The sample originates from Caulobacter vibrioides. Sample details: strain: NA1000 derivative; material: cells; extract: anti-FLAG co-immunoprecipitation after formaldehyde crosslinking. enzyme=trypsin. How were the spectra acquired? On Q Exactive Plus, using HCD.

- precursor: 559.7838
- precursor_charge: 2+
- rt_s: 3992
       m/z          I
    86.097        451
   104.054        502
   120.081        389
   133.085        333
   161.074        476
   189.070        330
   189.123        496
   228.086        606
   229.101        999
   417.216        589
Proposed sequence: GMDTLALPMVA (75%)
Precursor neutral mass: 1117.553 Da
Marked peaks:
mz,ion
86.097,immonium L/I
104.054,immonium M
161.074,a2
189.070,b2
189.123,y2
229.101,int PM
417.216,y4